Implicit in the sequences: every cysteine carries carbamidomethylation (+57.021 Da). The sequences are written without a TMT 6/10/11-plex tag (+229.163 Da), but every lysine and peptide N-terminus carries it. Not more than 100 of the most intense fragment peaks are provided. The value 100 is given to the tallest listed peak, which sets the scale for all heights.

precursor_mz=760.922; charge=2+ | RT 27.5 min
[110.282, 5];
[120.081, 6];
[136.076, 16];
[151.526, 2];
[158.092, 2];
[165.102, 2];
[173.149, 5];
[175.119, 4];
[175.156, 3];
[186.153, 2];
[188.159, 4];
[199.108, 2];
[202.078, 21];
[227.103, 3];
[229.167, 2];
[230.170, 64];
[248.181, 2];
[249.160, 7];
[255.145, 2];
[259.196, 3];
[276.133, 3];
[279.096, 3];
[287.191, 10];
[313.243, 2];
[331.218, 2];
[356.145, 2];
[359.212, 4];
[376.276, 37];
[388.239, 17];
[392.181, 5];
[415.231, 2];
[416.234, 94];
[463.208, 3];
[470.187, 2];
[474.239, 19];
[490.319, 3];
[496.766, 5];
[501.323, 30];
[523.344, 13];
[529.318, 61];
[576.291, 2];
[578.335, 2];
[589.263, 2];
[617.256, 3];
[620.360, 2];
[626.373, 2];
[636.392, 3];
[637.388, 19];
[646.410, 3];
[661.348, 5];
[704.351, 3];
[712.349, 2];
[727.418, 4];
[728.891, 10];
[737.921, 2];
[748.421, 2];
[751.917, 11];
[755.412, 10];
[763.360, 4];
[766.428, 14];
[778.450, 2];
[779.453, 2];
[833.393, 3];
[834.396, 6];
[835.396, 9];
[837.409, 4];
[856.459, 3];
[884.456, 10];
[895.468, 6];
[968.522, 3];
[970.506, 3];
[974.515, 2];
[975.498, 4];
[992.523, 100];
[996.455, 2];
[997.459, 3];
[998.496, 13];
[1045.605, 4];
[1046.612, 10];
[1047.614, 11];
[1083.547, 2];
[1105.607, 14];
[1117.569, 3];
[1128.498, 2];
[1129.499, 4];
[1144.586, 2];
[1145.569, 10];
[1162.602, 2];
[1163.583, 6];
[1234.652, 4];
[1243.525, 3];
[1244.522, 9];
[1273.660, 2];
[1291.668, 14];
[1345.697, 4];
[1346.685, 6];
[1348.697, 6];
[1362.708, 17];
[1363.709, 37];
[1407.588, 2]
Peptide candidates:
  GEIPEENFK, probability 0.99
Modifications: only the fixed ones | Formula: C63[13C]8H111N13[15N]2O21 | Calculated mass: 1519.8288 Da | Bonds covered: 8 of 8 | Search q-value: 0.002 | Protein: Phthiocerol/phthiodiolone dimycocerosyl transferase (EU348_06910, A0A411DKP1) | Location: 31-39 | Neutral mass: 1519.829 Da | Order not shown by the fragments: none
Peak assignments: 376.276 (y1) | 523.344 (y2) | 637.388 (y3) | 766.428 (y4) | 895.468 (y5) | 992.523 (y6) | 496.766 (y6 2+) | 1105.607 (y7) | 1234.652 (y8) | 287.191 (b1) | 416.234 (b2) | 529.318 (b3) | 626.373 (b4) | 755.412 (b5) | 884.456 (b6) | 998.496 (b7) | 1145.569 (b8) | 620.360 (y3-NH3) | 748.421 (y4-H2O) | 974.515 (y6-H2O) | 975.498 (y6-NH3) | 259.196 (a1) | 388.239 (a2) | 501.323 (a3) | 727.418 (a5) | 856.459 (a6) | 970.506 (a7) | 1117.569 (a8) | 751.917 (parent-H2O 2+) | 199.108 (int(PE-CO)) | 227.103 (int(PE)) | 356.145 (int(PEE)) | 470.187 (int(PEEN)) | 617.256 (int(PEENF)) | 120.081 (immonium F) | 230.170 (tag ion)

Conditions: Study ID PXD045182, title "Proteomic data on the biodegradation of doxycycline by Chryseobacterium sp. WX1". Sample species: Chryseobacterium sp. P567. Sample conditions: strain: WX1; material: cells; time: 24 h; medium: doxycycline degradation medium. Digestion of the proteins employed trypsin. These are HCD spectra acquired on Orbitrap Exploris 480.